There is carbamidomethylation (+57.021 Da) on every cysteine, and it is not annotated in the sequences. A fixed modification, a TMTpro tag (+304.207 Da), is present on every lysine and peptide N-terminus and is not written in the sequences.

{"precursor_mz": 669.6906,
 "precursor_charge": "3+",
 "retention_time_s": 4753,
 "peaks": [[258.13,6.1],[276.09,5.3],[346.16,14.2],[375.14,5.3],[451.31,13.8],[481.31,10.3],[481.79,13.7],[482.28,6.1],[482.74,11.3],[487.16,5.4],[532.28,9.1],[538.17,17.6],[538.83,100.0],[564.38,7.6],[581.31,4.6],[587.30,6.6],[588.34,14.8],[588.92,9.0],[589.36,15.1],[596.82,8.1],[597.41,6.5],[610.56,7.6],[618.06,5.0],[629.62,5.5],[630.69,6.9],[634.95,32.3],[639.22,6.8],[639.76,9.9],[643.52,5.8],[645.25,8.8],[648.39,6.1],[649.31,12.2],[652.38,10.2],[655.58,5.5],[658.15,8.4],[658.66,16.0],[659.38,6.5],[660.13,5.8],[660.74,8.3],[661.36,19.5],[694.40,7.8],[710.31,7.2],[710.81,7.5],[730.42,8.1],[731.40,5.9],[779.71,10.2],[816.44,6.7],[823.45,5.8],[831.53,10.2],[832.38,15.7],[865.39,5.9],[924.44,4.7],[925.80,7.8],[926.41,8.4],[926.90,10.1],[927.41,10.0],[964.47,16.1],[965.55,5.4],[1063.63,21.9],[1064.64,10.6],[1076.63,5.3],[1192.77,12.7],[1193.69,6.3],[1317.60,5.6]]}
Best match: RDDGELWTAATAALGR (very likely)
Modifications: only the fixed ones
Error: -0.3 ppm
Explained intensity: 16%
Source protein: DUF5107 domain-containing protein (KY5_6833, A0A291QJF6)
Residues the ladder does not order: R1-D3, G4-W7, L14-R16
Fragment ions: 658.66: y13^2, 832.38: b13^2, 588.34: y6, 346.16: b3^2, 831.53: y9, 639.76: b8^2, 588.92: b7^2, 730.42: y8, 710.31: b10^2, 487.16: y5

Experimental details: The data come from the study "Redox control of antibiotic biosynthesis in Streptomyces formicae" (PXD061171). This one is from Streptomyces formicae. Conditions of this sample: material: whole-cell biomass; medium: SFM agar; time: 5 days growth. Digestion was done with trypsin. Setup: Orbitrap Eclipse, CID. Fragment masses are of low resolution, good to about 0.5 m/z.